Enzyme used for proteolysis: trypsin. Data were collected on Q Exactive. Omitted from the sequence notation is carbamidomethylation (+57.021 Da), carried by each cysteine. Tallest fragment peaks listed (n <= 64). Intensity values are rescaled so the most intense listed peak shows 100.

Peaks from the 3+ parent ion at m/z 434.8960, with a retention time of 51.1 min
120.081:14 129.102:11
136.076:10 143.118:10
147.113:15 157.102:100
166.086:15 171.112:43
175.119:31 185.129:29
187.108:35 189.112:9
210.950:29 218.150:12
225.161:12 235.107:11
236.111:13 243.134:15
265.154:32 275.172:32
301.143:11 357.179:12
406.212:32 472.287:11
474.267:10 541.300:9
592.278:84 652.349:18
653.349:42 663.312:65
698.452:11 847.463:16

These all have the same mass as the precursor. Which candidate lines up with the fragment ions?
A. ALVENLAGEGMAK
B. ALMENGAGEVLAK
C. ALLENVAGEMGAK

Final answer: C, ALLENVAGEMGAK. Matching the b and y ions to the spectrum gives 6 for A, 3 for B and 8 for C.

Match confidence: 99%
Annotated peaks:
- 129.102: y1-H2O
- 147.113: y1
- 185.129: b2
- 218.150: y2
- 275.172: y3
- 357.179: internal LEN
- 406.212: y4
- 541.300: b5
- 592.278: y6
- 663.312: y7